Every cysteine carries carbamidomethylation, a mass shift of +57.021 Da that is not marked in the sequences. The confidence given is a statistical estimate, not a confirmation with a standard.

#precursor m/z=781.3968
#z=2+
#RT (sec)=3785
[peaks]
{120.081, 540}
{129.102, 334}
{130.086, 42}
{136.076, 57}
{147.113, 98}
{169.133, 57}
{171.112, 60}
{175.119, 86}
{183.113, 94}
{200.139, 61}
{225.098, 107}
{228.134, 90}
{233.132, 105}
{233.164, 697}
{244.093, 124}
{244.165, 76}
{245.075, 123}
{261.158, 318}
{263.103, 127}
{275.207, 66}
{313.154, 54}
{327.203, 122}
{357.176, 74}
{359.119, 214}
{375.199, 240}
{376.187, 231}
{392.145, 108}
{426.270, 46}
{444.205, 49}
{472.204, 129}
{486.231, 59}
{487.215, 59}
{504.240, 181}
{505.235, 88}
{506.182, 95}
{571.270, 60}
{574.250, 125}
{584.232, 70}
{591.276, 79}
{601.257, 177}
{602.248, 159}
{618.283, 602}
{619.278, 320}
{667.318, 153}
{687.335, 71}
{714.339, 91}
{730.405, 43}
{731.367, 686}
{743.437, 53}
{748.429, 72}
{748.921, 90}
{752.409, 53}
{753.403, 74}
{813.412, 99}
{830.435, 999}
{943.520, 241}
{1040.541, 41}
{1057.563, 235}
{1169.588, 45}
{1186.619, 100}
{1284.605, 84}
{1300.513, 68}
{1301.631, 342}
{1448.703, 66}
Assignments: 147.113 is y1 | 375.199 is y4 | 504.240 is y5 | 618.283 is y6 | 731.367 is y7 | 830.435 is y8 | 943.520 is y9 | 1057.563 is y10 | 1448.703 is y13 | 261.158 is b2 | 376.187 is b3 | 619.278 is b5 | 1301.631 is b11 | 129.102 is y1-H2O | 130.086 is y1-NH3 | 486.231 is y5-H2O | 487.215 is b4-H2O | 601.257 is b5-H2O | 602.248 is b5-NH3 | 714.339 is b6-H2O | 813.412 is b7-H2O | 1040.541 is b9-H2O | 1169.588 is b10-H2O | 1284.605 is b11-NH3 | 233.164 is a2 | 591.276 is a5 | 200.139 is int(NI-CO) | 228.134 is int(NI) | 244.093 is int(EN) | 245.075 is int(DE) | 263.103 is int(FD) | 327.203 is int(NIV) | 357.176 is int(ENI) | 359.119 is int(DEN) | 392.145 is int(FDE) | 472.204 is int(DENI) | 120.081 is F immonium
Leading candidate: IFDENIVINENGGK
Match probability: 99%
Other contenders: none
Mods: none
Calculated monoisotopic mass: 1560.7784 Da
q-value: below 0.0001
Cleavage: one end was not made by the enzyme

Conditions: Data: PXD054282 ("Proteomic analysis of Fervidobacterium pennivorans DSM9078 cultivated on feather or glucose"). Organism: Fervidobacterium pennivorans DSM 9078. Conditions of this sample: strain: DSM 9078; genome: CP003260. The sample was digested using trypsin. Instrument of acquisition: Orbitrap Exploris 480.